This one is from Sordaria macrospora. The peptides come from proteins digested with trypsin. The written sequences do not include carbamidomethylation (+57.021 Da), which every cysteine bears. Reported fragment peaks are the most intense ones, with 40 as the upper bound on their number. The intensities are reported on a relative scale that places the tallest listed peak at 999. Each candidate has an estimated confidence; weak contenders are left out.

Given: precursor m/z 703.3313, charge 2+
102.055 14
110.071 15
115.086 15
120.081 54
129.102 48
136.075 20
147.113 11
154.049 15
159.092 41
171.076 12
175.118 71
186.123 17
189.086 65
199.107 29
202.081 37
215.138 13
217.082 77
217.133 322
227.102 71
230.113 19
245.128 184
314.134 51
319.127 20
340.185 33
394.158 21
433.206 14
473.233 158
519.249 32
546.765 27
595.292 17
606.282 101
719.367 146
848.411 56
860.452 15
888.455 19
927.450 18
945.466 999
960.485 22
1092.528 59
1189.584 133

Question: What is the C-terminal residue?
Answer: Arginine (R).

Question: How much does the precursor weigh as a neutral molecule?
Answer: Neutral mass: 1404.648 Da; formula: (m/z − 1.00728) × 2.

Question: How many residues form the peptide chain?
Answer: 13 residues long.

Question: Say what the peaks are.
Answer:
- y(1), 175.118
- y(5), 519.249
- y(6), 606.282
- y(7), 719.367
- y(8), 848.411
- y(9), 945.466
- y(9)++, 473.233
- y(10), 1092.528
- y(10)++, 546.765
- y(11), 1189.584
- y(11)++, 595.292
- b(2), 217.082
- b(3), 314.134
- y(9)-H2O, 927.450
- a(2), 189.086
- int. EP-CO, 199.107
- int. PF-CO, 217.133
- int. EP, 227.102
- int. SAA, 230.113
- int. PF, 245.128
- int. PEL, 340.185
- immonium E, 102.055
- immonium F, 120.081

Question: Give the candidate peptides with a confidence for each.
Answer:
#1 SEPFPELSSAADR (high, 99%)